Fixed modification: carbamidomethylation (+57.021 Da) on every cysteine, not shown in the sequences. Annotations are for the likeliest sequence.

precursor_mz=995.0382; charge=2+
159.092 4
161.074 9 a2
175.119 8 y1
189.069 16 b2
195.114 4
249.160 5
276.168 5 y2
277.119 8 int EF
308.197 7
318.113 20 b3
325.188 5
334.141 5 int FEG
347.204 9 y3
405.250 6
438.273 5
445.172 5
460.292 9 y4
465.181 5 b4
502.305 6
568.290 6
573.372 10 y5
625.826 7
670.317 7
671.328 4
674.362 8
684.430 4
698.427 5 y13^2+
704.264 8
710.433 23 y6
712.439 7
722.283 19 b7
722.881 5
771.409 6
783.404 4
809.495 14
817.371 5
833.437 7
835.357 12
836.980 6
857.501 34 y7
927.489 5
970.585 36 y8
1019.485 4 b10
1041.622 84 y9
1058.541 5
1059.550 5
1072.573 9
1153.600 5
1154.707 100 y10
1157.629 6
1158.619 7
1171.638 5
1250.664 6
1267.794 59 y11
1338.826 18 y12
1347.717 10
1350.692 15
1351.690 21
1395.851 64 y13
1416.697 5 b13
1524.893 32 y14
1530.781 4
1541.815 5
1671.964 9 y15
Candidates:
- GMEFEGAIIALFHLLATR, 0.99
Monoisotopic mass: 1988.0554 Da
Precursor mass error: +3.3 ppm
Intensity explained: 69%
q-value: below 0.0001
From protein: Protein transport protein Sec61 subunit alpha isoform 1 (SEC61A1, P61619)
Residues: 206-223
Organism: Homo sapiens
Observed mass: 1988.062 Da

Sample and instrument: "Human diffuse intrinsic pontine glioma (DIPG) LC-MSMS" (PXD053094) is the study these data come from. Sample: Homo sapiens. Experimental condition: material: anti-Flag immunoprecipitate from whole-cell lysate; extract: Flag affinity pull-down, SDS-PAGE gel bands. The digestion used trypsin. The instrument was Q Exactive HF, and the fragmentation method was HCD.